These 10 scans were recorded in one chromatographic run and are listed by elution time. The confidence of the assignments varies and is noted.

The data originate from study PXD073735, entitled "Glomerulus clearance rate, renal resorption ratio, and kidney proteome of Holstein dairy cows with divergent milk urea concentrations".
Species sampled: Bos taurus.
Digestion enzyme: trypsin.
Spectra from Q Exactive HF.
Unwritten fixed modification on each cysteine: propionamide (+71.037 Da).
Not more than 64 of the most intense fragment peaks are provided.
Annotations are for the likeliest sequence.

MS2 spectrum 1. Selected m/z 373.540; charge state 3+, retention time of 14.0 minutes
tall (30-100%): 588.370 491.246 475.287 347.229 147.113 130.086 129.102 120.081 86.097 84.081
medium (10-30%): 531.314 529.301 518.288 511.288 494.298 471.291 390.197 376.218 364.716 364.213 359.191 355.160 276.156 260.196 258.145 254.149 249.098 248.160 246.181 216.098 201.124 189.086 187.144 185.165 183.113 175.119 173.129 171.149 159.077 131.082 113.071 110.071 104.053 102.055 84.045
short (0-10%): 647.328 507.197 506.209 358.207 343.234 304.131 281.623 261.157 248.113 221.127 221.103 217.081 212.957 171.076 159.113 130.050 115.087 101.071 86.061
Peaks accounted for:
86.10 → imm L/I
147.11 → y1
84.08 → imm K-NH3
129.10 → y1-H2O
491.25 → y4
130.09 → y1-NH3
102.06 → imm E
84.05 → imm E-H2O
529.30 → b5
511.29 → b5-H2O
390.20 → y3
258.15 → y2-H2O
276.16 → y2
647.33 → y6
343.23 → b3
Best candidate: KTLEGVTNEK
Conf.: firm, 99%
Chemical formula: C47H83N13O18
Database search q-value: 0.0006
Neutral mass: 1117.598 Da
Stretches of unproven order: K1-L3

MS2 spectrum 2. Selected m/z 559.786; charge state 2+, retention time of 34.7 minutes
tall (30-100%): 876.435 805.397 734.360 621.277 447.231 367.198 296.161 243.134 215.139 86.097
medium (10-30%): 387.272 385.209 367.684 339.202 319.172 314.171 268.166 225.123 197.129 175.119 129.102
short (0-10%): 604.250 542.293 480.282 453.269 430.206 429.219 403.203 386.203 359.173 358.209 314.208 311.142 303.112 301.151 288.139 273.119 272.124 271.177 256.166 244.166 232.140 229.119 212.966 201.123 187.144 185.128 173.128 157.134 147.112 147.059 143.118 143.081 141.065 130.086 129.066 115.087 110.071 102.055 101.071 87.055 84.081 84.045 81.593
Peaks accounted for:
621.28 → y5
215.14 → a2
734.36 → y6
296.16 → b3-H2O
876.44 → y8
805.40 → y7
86.10 → imm L/I
243.13 → b2
367.20 → b4-H2O
447.23 → y4
314.17 → b3
319.17 → y3
175.12 → y1
367.68 → y6++
385.21 → b4
225.12 → b2-H2O
311.14 → y5++
232.14 → y2
102.06 → a1
157.13 → int LA-CO
143.08 → int AA
256.17 → int LAA
185.13 → int LA
273.12 → int QSG
604.25 → y5-NH3
480.28 → b5-H2O
84.05 → imm E-H2O
115.09 → int AA-CO
430.21 → y4-NH3
403.20 → y7++
101.07 → imm Q
429.22 → y4-H2O
288.14 → int LC
359.17 → y6-NH3++
303.11 → int CQ
Best candidate: ELAALCQSGR
Conf.: firm, 99%
Chemical formula: C45H79N15O16S
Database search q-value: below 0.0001
Neutral mass: 1117.557 Da
Stretches of unproven order: E1-L2

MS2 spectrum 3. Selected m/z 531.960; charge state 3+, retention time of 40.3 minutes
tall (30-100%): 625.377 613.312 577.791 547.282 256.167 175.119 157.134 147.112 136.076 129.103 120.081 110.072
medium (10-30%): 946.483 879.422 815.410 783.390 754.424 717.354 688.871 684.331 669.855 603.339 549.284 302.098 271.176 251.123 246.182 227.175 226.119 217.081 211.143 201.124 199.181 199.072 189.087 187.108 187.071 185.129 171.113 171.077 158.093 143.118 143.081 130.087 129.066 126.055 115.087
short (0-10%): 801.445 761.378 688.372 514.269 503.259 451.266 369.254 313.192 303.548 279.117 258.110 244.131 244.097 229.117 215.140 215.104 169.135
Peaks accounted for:
625.38 → y5
175.12 → y1
613.31 → y11++
256.17 → b3
577.79 → y10++
754.42 → y6
669.86 → y12++
115.09 → a2
143.08 → b2
302.10 → int GED
549.28 → y9++
158.09 → y1-NH3
313.19 → y5++
258.11 → int AGE
369.25 → b4
451.27 → int PPQK
Best candidate: AALLAGEDVEPPQKR
Conf.: firm, 99%
Chemical formula: C69H116N20O23
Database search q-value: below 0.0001
Neutral mass: 1592.858 Da
Stretches of unproven order: E7-V9, P11-K14

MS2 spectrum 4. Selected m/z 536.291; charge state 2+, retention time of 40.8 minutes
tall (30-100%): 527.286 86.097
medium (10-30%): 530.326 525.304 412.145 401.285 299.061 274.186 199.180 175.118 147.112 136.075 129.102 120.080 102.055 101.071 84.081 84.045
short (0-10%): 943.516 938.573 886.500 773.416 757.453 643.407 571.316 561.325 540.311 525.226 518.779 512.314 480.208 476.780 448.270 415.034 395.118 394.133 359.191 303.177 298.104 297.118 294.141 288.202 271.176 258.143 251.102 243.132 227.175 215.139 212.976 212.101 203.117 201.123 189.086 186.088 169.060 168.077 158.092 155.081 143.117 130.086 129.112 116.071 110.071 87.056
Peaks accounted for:
86.10 → imm L/I
527.29 → prec-H2O++
175.12 → y1
199.18 → int II-CO
530.33 → y4
84.05 → imm E-H2O
102.06 → imm E
401.29 → y3
412.15 → b4-NH3
101.07 → a1
757.45 → y6
288.20 → y2
169.06 → b2-NH3
168.08 → b2-H2O
227.18 → int II
886.50 → y7
943.52 → y8
525.23 → b5-NH3
87.06 → imm N
243.13 → int IE
512.31 → y4-H2O
643.41 → y5
298.10 → b3-NH3
186.09 → b2
297.12 → b3-H2O
271.18 → y2-NH3
129.11 → imm R
158.09 → a2
215.14 → int IE-CO
Best candidate: QGENIEIIR
Conf.: firm, 99%
Chemical formula: C45H78N14O16
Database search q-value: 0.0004
Neutral mass: 1070.567 Da
Stretches of unproven order: none

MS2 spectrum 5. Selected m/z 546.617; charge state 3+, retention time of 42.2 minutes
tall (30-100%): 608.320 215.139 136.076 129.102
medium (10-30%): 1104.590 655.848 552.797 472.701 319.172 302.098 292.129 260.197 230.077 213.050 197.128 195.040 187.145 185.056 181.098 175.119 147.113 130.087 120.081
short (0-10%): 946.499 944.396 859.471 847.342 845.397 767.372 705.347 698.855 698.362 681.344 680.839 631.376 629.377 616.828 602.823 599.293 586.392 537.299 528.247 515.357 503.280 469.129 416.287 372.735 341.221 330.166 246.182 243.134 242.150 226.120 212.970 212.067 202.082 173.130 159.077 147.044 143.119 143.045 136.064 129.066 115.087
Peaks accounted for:
136.08 → imm Y
215.14 → a2
129.10 → y1-H2O
608.32 → y11-NH3++
147.11 → y1
552.80 → y10++
130.09 → y1-NH3
260.20 → y2
1104.59 → y10
698.36 → y12++
372.74 → y6++
243.13 → b2
616.83 → y11++
631.38 → y5
503.28 → y4
Best candidate: EIYQGTSDLKNELK
Conf.: firm, 99%
Chemical formula: C71H116N18O26
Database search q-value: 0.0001
Neutral mass: 1636.829 Da
Stretches of unproven order: E1-I2, G5-D8, N11-E12

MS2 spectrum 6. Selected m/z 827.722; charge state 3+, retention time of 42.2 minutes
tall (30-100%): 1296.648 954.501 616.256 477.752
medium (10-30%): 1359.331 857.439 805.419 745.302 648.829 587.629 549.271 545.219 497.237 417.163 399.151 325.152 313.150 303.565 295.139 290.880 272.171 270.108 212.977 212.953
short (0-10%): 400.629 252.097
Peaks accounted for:
954.50 → y9
1296.65 → y13
477.75 → y9++
616.26 → b6
399.15 → b4-H2O
313.15 → int QPS
270.11 → b3-H2O
295.14 → int QPS-H2O
545.22 → b5
417.16 → b4
648.83 → y13++
272.17 → y2
745.30 → b7
857.44 → y8
497.24 → int PSQPS
Best candidate: (+42.01)-ASSEQAEQPSQPSSAPGSENVVPR
Conf.: good, 90%
Chemical formula: C101H161N31O42
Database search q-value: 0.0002
Neutral mass: 2480.144 Da
Stretches of unproven order: A1-E4, Q8-Q11, P12-A15, G17-V22, P23-R24

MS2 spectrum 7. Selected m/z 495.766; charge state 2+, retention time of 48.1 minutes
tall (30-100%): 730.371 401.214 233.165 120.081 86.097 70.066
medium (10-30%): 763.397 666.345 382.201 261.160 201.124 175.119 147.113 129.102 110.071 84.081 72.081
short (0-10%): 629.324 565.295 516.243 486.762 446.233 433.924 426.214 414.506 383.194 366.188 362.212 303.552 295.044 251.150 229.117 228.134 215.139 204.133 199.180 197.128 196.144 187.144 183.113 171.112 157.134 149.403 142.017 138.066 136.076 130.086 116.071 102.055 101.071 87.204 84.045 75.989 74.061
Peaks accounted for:
86.10 → imm L/I
401.21 → b3
730.37 → b6
129.10 → y1-H2O
261.16 → y2
84.08 → imm K-NH3
147.11 → y1
187.14 → a2
516.24 → b4
215.14 → b2
130.09 → y1-NH3
74.06 → a1
486.76 → prec-H2O++
197.13 → b2-H2O
Best candidate: TLWDTINK
Conf.: tentative, 60%
Not ruled out: TVWEISQK - speculative, 5%
Neutral mass: 989.517 Da

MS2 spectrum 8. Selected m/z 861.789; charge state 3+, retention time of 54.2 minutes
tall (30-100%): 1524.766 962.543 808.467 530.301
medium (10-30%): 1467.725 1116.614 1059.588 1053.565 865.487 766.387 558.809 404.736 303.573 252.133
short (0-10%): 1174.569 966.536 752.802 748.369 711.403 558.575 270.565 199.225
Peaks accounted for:
530.30 → y11++
962.54 → y10
1524.77 → b15
808.47 → y8
1053.57 → b10
1116.61 → y12
1059.59 → y11
1467.73 → b14
558.81 → y12++
865.49 → y9
252.13 → int GPP
404.74 → y8++
711.40 → y7
966.54 → b9
Best candidate: VADRLPNLSSPSTEGPPGPPPGTALR
Conf.: good, 90%
Chemical formula: C112H183N33O37
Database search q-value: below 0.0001
Neutral mass: 2582.345 Da
Stretches of unproven order: V1-S9, P11-E14, P20-R26

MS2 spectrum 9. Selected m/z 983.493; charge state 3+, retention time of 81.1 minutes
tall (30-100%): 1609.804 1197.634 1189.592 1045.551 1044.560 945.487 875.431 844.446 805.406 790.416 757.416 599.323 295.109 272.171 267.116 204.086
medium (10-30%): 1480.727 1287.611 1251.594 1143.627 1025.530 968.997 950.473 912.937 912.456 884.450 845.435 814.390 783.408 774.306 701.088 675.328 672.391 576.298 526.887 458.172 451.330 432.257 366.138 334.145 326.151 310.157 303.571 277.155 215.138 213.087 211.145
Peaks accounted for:
1197.63 → y11
295.11 → b2
805.41 → y14++
1609.80 → y14
267.12 → a2
1189.59 → y21++
875.43 → y8
599.32 → y11++
1025.53 → y18++
458.17 → b3
969.00 → y17++
912.46 → y16++
Best candidate: YMYLAQELLVDPEWPPKPQTTTEAK
Conf.: good, 90%
Chemical formula: C136H206N30O41S
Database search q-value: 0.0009
Neutral mass: 2947.457 Da
Stretches of unproven order: Y1-M2, A5-E7, V10-D11, P12-W14, P15-K17, P18-K25

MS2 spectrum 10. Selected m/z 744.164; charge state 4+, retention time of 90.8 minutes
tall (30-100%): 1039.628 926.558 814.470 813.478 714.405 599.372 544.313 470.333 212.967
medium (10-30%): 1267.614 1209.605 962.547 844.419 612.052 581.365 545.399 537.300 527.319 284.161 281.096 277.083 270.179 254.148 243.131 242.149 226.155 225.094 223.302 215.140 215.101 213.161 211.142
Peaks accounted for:
813.48 → y7
926.56 → y8
714.41 → y6
470.33 → y4
1039.63 → y9
599.37 → y5
1267.61 → b12
581.37 → y5-H2O
213.16 → int LV
270.18 → int LVG
215.14 → int LT
254.15 → int PGV
215.10 → int VD
Best candidate: ALVGTFM(+15.99)SALEMPGVSLTLLLVDEPLLK
Conf.: tentative, 50%
Not ruled out: ALVGTFMSALEM(+15.99)PGVSLTLLLVDEPLLK - speculative, 35%
Neutral mass: 2972.627 Da